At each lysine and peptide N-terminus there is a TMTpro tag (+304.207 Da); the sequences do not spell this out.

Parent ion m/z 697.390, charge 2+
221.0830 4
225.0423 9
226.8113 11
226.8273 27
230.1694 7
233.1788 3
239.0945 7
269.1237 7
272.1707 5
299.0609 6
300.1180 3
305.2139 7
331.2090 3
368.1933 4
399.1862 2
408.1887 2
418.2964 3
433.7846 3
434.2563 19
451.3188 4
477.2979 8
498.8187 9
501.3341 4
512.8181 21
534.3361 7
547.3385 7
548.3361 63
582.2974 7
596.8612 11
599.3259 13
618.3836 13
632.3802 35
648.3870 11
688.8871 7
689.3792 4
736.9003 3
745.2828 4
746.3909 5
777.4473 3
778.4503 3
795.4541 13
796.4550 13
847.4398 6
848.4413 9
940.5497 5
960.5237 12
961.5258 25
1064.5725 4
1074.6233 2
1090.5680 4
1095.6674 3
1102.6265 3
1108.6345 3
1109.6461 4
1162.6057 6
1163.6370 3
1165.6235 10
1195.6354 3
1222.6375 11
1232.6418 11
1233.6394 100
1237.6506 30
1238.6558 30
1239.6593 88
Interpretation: ELTFPGNVGR (prob. 90%)
Modified residues: only the fixed ones; Chemical formula: C56[13C]7H101N15[15N]2O18; Theoretical neutral mass: 1392.7686 Da; Explained intensity: 15%; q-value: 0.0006; Protein match: Uncharacterized protein (Bd1920, Q6MLT5); Protein positions: 13-22; Protein's organism: Bdellovibrio bacteriovorus; Measured neutral mass: 1392.765 Da; Order not fixed by the main ion series: P5-N7, V8-R10
Marked peaks: 331.2090 [y3], 599.3259 [y6], 746.3909 [y7], 847.4398 [y8], 960.5237 [y9], 434.2563 [b1], 547.3385 [b2], 648.3870 [b3], 795.4541 [b4], 582.2974 [y6-NH3], 777.4473 [b4-H2O], 305.2139 [intact tag], 796.4550 [b4 13C]

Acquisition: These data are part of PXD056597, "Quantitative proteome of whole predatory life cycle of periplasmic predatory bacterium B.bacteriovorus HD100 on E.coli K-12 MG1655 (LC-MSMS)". The sample derives from Bdellovibrio bacteriovorus HD100. Digestion protease: trypsin. The measurements were made on Orbitrap Fusion Lumos.